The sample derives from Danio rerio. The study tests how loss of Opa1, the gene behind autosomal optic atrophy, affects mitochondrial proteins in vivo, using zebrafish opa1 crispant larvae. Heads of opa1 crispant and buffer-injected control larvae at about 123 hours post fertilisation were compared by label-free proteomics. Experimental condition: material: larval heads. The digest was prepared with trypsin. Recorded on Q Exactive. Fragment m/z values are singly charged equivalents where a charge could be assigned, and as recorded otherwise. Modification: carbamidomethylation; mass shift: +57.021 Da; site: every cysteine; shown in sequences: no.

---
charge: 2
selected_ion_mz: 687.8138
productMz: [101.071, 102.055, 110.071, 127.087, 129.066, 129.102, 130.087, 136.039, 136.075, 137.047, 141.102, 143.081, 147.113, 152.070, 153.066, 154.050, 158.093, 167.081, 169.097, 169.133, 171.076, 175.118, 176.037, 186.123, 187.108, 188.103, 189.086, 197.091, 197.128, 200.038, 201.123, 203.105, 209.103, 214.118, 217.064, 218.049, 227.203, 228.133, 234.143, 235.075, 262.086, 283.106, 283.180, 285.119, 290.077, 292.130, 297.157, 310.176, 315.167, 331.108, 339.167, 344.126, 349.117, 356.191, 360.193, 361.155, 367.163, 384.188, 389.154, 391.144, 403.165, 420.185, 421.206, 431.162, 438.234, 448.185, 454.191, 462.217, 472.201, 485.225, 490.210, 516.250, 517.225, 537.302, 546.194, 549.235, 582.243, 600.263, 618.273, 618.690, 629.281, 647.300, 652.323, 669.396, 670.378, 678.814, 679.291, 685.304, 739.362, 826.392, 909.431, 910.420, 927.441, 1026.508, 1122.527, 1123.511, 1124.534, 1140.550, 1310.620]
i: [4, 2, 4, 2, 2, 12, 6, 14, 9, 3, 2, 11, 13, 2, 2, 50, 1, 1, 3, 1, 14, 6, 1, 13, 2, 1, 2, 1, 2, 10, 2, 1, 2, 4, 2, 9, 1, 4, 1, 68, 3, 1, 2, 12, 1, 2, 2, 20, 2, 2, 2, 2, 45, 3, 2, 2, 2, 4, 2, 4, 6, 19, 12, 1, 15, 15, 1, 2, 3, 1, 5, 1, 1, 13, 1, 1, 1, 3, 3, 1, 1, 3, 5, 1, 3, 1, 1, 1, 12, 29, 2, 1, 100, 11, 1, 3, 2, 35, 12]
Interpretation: SM[Oxidation]NVTSSDVQYK
Estimated confidence: high, 99%
Elemental formula: C56H91N15O23S
Precursor mass error: -0.2 ppm
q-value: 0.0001
Protein's organism: Danio rerio
Neutral mass: 1373.613 Da
Order taken from the database: S1-M2
Marked peaks: imm. Q (101.071); y1-H2O (129.102); y1-NH3 (130.087); imm. Y (136.075); y1 (147.113); b2-CH4SO (171.076); internal NV-CO (186.123); internal TS (189.086); internal VT (201.123); internal NV (214.118); b2-H2O (217.064); internal VQ (228.133); b2 (235.075); internal M[Oxidation]N (262.086); b3-CH4SO (285.119); internal QY (292.130); internal NVT-H2O (297.157); y2 (310.176); internal NVT (315.167); b3-H2O (331.108); b3 (349.117); internal M[Oxidation]NV (361.155); b4-CH4SO (384.188); internal TSSD (391.144); y3-NH3 (421.206); b4-NH3 (431.162); y3 (438.234); b4 (448.185); y4 (537.302); b5 (549.235); y5 (652.323); prec-H2O++ (678.814); y6 (739.362); y7 (826.392); y8-H2O (909.431); y8-NH3 (910.420); y8 (927.441); y9 (1026.508); y10 (1140.550)